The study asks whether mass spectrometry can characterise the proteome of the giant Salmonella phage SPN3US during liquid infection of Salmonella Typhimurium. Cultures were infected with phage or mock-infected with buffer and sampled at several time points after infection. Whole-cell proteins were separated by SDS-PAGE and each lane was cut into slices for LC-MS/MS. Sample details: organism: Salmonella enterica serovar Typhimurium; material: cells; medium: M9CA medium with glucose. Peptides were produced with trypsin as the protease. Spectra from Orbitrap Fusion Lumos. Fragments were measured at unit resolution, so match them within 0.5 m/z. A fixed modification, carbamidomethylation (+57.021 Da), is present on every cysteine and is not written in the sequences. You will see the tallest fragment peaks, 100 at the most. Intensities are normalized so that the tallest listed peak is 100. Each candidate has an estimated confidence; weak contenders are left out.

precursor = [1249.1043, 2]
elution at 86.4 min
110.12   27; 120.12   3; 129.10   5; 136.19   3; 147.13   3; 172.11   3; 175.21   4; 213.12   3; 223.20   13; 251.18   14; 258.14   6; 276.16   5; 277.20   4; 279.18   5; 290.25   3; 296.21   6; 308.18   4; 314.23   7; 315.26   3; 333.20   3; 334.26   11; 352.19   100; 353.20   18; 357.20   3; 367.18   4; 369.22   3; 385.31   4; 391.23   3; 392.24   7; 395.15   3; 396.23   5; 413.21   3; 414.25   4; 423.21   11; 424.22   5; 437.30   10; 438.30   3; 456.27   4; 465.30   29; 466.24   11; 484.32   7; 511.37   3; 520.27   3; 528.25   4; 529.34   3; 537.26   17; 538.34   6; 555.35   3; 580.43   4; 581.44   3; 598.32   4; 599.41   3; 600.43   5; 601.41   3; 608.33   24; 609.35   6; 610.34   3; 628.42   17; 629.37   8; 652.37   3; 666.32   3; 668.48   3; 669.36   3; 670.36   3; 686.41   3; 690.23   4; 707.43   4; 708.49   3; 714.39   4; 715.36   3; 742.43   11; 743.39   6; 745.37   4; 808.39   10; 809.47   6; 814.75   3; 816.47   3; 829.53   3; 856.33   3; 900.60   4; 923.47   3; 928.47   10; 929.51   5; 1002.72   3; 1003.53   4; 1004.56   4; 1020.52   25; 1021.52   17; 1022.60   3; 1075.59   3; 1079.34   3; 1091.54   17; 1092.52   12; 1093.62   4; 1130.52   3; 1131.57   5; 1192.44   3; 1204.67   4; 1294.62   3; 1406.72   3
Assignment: TLHIYNWSDYIAPDTVANFEK
Assignment confidence: near certain
Alternatives: none
Modifications: none | Matched intensity: 66% | Bonds covered: 17 of 20 | Order not fixed by the main ion series: T1-H3, S8-D9
Annotation: 147.13 -> y1; 276.16 -> y2; 423.21 -> y3; 537.26 -> y4; 608.33 -> y5; 707.43 -> y6; 808.39 -> y7; 923.47 -> y8; 1020.52 -> y9; 1091.54 -> y10; 1204.67 -> y11; 352.19 -> b3; 465.30 -> b4; 628.42 -> b5; 742.43 -> b6; 928.47 -> b7; 1130.52 -> b9; 1406.72 -> b11; 129.10 -> y1-H2O; 258.14 -> y2-H2O; 520.27 -> y4-NH3; 1003.53 -> y9-NH3; 334.26 -> b3-H2O; 437.30 -> a4; 600.43 -> a5; 714.39 -> a6; 110.12 -> immonium H; 120.12 -> immonium F; 136.19 -> immonium Y; 353.20 -> b3 isotope; 466.24 -> b4 isotope; 538.34 -> y4 isotope; 609.35 -> y5 isotope; 629.37 -> b5 isotope; 743.39 -> b6 isotope; 809.47 -> y7 isotope; 929.51 -> b7 isotope; 1021.52 -> y9 isotope; 1092.52 -> y10 isotope